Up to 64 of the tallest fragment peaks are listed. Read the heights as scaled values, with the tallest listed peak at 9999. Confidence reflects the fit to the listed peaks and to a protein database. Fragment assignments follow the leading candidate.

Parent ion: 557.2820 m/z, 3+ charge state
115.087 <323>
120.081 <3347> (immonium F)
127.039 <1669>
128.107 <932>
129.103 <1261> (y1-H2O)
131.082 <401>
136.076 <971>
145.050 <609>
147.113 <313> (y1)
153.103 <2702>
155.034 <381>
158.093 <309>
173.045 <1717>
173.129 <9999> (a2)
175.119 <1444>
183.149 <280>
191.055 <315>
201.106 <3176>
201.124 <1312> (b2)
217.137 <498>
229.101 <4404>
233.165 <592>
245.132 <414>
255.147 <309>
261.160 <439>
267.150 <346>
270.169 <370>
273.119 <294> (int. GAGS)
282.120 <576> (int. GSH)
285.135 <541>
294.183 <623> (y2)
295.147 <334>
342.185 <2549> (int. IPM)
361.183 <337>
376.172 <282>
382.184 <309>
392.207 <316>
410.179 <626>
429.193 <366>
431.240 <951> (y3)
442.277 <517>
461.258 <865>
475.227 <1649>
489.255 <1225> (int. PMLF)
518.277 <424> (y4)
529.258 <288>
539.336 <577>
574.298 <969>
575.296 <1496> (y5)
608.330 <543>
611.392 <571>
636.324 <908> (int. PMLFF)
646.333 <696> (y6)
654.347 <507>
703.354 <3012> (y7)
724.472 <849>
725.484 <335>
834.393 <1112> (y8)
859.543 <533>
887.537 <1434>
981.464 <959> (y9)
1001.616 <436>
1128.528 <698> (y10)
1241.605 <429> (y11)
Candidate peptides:
* SIPMLFFMGAGSHFK	0.99
PTMs: none; Formula: C79H116N18O18S2; Backbone bonds with an ion: 12 of 14; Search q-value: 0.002; Protein match: Urate oxidase N-terminal domain-containing protein (NITMOv2_4065, A0A0K2GHX6); Taxon: Nitrospira moscoviensis; Cleavage: one end was not made by the enzyme

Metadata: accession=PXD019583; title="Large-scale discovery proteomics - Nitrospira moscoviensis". Sample species: Nitrospira moscoviensis. Sample conditions: strain: M-1; genome: NZ_CP011801.1; material: cells; medium: NOB mineral salts medium with nitrite; setting: membrane bioreactor, steady state; extract: membrane protein fraction (DDM solubilised). The protease here was trypsin. Spectra from Q Exactive.